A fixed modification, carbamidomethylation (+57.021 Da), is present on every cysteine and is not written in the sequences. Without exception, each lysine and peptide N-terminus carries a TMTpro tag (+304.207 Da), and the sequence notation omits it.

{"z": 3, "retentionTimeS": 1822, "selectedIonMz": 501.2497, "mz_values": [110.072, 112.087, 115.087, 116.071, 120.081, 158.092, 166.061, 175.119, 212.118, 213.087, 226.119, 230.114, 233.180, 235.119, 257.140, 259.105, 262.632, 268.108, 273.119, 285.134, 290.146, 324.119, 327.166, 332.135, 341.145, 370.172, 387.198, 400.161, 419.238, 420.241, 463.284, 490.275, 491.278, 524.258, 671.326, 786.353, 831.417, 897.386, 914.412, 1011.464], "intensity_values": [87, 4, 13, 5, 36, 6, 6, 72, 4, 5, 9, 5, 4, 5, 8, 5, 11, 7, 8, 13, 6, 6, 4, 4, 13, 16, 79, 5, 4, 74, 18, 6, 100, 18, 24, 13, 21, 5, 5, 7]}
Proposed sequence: DAPQDFHPDR - almost certain
PTMs: only the fixed ones | Formula: C59[13C]7H97N17[15N]2O21 | Intensity explained: 90% | Protein: Filamin-A (FLNA, P21333) | Location: 665-674 | Observed mass: 1500.727 Da
Matched peaks: [(175.119, "y1"), (290.146, "y2"), (387.198, "y3"), (524.258, "y4"), (262.632, "y4(2+)"), (671.326, "y5"), (786.353, "y6"), (914.412, "y7"), (1011.464, "y8"), (420.241, "b1"), (491.278, "b2"), (831.417, "b5"), (158.092, "y1-NH3"), (273.119, "y2-NH3"), (370.172, "y3-NH3"), (897.386, "y7-NH3"), (463.284, "a2"), (213.087, "internal-PD"), (226.119, "internal-PQ"), (235.119, "internal-HP"), (257.140, "internal-FH-CO"), (285.134, "internal-FH"), (341.145, "internal-PQD"), (400.161, "internal-DFH"), (110.072, "immonium H"), (112.087, "immonium R-NH3"), (120.081, "immonium F")]

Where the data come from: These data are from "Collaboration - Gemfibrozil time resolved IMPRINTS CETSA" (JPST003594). This sample is of Homo sapiens origin. The digest was prepared with trypsin. Measured on Q Exactive (HCD).